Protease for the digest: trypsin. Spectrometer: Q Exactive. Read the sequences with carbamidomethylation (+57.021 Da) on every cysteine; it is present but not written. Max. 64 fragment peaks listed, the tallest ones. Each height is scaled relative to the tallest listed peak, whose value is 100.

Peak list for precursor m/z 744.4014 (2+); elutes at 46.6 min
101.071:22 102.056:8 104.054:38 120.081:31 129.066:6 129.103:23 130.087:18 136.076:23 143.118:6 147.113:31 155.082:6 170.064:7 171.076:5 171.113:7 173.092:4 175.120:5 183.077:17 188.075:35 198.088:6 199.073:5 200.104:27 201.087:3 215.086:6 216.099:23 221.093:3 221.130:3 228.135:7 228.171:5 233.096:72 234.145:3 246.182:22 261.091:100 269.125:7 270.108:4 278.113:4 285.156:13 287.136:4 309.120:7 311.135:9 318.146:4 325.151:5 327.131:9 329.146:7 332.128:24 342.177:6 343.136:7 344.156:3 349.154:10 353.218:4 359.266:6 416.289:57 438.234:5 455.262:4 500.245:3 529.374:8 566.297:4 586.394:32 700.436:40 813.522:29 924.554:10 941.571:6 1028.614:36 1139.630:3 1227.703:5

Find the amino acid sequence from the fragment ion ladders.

The precursor ion (m/z 744.4014, charge 2+) has a neutral mass of 1486.788 Da.

From the C-terminus, the y series, with water plus one proton (19.018) as its origin:
y1 147.113: +128.095 = K
y2 246.182: +99.069 = V
y3 359.266: +113.084 = L/I
y4 416.289: +57.023 = G
y5 529.374: +113.085 = L/I
y6 586.394: +57.020 = G
y7 700.436: +114.042 = N
y8 813.522: +113.086 = L/I
y9 941.571: +128.049 = Q
y10 1028.614: +87.043 = S
y12 1227.703: +199.089 = possibly A + Q
Going from the last y ion to the whole peptide (MH+): 260.09 = possibly E + M

Series: b; read from: N-terminus; start: a proton (1.007):
b2 261.091: +260.084 = possibly E + M
b3 332.128: +71.037 = A

Across the two ladders, b 332.128 to the complement of y 1028.614: 128.06 = Q

These steps get as far as [gap 260.084]AQSQLNGLGLVK, leaving the gaps open. Any L could be I.

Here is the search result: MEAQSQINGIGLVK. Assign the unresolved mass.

ME accounts for the 260.084 gap (calc. 260.083).
The whole peptide comes to 1486.781 Da, against 1486.788 measured.

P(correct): 0.99
Peaks accounted for: 101.071 (imm Q) | 102.056 (imm E) | 104.054 (imm M) | 129.103 (y1-H2O) | 130.087 (y1-NH3) | 143.118 (internal GI-CO) | 147.113 (y1) | 171.113 (internal GI) | 173.092 (internal EA-CO) | 183.077 (internal EA-H2O) | 198.088 (internal QS-H2O) | 200.104 (internal AQ) | 201.087 (internal EA) | 216.099 (internal QS) | 228.135 (internal IN) | 228.171 (y2-H2O) | 233.096 (a2) | 246.182 (y2) | 261.091 (b2) | 269.125 (internal AQS-H2O) | 285.156 (internal ING) | 287.136 (internal AQS) | 311.135 (internal EAQ-H2O) | 329.146 (internal EAQ) | 332.128 (b3) | 342.177 (internal NGIG) | 344.156 (internal QSQ) | 359.266 (y3) | 416.289 (y4) | 529.374 (y5) | 586.394 (y6) | 700.436 (y7) | 813.522 (y8) | 924.554 (y9-NH3) | 941.571 (y9) | 1028.614 (y10) | 1227.703 (y12)